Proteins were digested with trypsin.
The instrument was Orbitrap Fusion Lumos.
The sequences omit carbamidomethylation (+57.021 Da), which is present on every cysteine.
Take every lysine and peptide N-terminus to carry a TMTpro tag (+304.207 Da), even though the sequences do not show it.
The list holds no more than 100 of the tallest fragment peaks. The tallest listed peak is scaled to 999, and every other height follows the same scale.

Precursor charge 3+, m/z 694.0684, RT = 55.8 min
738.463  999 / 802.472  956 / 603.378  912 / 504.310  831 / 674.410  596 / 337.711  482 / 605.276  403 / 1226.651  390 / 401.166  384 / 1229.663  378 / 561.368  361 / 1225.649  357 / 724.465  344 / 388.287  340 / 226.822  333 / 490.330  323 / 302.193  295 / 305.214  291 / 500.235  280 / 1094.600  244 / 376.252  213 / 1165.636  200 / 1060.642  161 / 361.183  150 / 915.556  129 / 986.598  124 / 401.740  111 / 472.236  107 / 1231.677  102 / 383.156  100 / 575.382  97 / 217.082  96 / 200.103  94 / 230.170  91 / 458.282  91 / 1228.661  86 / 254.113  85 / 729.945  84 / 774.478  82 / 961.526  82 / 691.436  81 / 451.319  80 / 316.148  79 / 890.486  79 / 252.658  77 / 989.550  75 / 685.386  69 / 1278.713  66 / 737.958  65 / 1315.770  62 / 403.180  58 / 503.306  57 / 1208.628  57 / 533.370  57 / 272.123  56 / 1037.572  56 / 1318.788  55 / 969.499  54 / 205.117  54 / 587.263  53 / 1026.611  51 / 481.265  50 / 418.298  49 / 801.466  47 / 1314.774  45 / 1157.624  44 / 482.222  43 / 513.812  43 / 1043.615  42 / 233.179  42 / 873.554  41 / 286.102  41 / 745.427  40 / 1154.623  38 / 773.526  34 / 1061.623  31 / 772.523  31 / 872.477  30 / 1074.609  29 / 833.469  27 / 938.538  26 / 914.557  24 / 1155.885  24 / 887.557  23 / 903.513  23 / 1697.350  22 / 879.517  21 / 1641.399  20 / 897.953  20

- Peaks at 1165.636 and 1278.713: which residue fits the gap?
  The observed gap, 113.077, agrees with the residue mass of leucine or isoleucine (L/I), 113.084.

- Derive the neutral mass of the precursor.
  M = (m/z − 1.00728) × 3 = 2079.183 Da.

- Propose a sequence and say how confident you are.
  {"AQVAQIAGKPSSEVS": "confident"}

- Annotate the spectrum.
  200.103 AQ internal; 205.117 y2; 217.082 SE internal; 254.113 PSS-18 internal; 272.123 PSS internal; 305.214 cleaved tag; 316.148 y3-18; 376.252 b1; 401.166 PSSE internal; 403.180 y4-18; 490.330 GK internal; 500.235 PSSEV internal; 504.310 b2; 561.368 AGK internal; 575.382 a3; 587.263 y6-18; 603.378 b3; 605.276 y6; 674.410 b4; 729.945 b9-17^2+; 738.463 b9^2+; 774.478 a5; 802.472 b5; 887.557 a6; 915.556 b6; 938.538 b13^2+; 986.598 b7; 1037.572 y7; 1043.615 b8; 1094.600 y8; 1165.636 y9; 1278.713 y10

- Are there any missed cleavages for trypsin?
  No missed sites.

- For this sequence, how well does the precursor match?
  The calculated m/z comes out at 694.0680, for an error of +0.6 ppm.

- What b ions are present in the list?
  b1, b2, b3, b4, b5, b6, b7, b8, b9 and b13.

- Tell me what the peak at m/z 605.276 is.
  The identity of the m/z 605.276 peak is y6: the last 6 residues (PSSEVS), charge 1+.